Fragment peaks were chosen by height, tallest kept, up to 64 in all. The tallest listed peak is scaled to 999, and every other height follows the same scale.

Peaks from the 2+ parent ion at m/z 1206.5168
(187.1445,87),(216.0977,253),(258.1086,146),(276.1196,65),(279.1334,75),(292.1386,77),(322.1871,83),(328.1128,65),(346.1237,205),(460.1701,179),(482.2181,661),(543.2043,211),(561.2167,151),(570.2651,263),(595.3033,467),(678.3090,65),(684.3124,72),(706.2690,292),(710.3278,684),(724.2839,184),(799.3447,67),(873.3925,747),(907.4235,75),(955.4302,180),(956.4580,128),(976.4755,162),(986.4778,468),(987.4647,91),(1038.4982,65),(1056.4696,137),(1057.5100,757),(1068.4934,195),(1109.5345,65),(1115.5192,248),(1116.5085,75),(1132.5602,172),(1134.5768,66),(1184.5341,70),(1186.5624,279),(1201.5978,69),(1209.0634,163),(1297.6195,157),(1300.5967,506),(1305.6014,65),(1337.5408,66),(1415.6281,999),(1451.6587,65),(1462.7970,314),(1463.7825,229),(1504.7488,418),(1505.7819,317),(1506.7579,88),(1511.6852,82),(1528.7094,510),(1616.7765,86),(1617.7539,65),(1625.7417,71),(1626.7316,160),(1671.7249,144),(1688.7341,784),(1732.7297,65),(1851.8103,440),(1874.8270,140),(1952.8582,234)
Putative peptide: NTDETYC(cam)IDNEALYDIC(cam)FR - 0.99
Modified residues: carbamidomethylation on C7 and carbamidomethylation on C17
Precursor mass error: +6.0 ppm
Share of listed intensity explained: 64%
Observed mass: 2411.019 Da
Peak assignments: 322.1871 is y2; 482.2181 is y3; 595.3033 is y4; 710.3278 is y5; 873.3925 is y6; 986.4778 is y7; 1057.5100 is y8; 1186.5624 is y9; 1300.5967 is y10; 1415.6281 is y11; 1528.7094 is y12; 1688.7341 is y13; 1851.8103 is y14; 1952.8582 is y15; 216.0977 is b2; 460.1701 is b4; 561.2167 is b5; 724.2839 is b6; 1511.6852 is y12-NH3; 1671.7249 is y13-NH3; 543.2043 is b5-H2O; 706.2690 is b6-H2O; 328.1128 is internal TDE-H2O; 346.1237 is internal TDE

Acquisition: The sample under study is from Homo sapiens. Recorded for this sample: run type: fraction series; material: cell lysate tryptic digest; method: 2D SCX-RP UHPLC-MS/MS, long gradients; fraction: SCX 10 mM salt step. The technique used to fragment the peptides was HCD.